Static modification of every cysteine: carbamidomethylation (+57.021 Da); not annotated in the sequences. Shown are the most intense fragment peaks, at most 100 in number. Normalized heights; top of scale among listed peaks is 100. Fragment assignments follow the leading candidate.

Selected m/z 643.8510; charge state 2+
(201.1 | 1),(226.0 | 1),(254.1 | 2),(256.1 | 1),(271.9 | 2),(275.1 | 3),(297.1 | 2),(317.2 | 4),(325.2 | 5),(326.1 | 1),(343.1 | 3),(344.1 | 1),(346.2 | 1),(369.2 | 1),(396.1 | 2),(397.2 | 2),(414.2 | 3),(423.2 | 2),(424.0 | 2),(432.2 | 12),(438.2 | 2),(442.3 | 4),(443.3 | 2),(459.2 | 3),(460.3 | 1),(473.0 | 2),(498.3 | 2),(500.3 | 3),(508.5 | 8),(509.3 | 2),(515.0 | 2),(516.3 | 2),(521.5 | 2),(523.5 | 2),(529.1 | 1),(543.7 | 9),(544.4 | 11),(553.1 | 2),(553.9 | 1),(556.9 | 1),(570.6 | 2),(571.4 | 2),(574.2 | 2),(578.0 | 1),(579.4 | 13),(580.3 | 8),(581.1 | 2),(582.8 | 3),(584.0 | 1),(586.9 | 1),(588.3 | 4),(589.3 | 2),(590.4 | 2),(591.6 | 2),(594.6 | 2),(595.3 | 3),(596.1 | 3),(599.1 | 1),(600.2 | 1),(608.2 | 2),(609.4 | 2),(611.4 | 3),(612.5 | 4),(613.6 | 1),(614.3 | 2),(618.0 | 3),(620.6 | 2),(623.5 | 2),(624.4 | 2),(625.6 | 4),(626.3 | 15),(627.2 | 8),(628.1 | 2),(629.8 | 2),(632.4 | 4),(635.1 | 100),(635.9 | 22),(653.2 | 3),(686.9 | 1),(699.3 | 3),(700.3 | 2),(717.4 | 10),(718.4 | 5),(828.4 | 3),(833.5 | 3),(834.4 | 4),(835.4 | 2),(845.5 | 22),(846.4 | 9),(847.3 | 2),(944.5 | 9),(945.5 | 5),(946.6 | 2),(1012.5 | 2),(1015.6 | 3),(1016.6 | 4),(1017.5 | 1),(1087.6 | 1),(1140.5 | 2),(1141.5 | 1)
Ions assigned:
  254.1 b3-H2O+
  275.1 y3+
  325.2 b4-H2O+
  343.1 b4+
  414.2 a5+
  459.2 y5+
  473.0 y9++
  508.5 y10++
  543.7 y11++
  579.4 y12++
  588.3 y6+
  589.3 y6+ isotope
  635.1 parent-H2O++
  717.4 y7+
  718.4 y7+ isotope
  828.4 b8+
  845.5 y8+
  846.4 y8+ isotope
  944.5 y9+
  945.5 y9+ isotope
  1015.6 y10+
Peptide candidates: {"EAAAVKEELAGAK": "high, 99%"}
Chemical formula: C55H95N15O20
Monoisotopic mass: 1285.6878 Da
Error: -0.3 ppm
Bond coverage: 9 of 12
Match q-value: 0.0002
Protein's organism: Chlamydomonas reinhardtii

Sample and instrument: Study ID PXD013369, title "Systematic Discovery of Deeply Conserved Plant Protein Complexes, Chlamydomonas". The origin of the sample is Chlamydomonas reinhardtii. The protein sample was treated with trypsin for digestion. Fragments were measured at unit resolution, so match them within 0.5 m/z.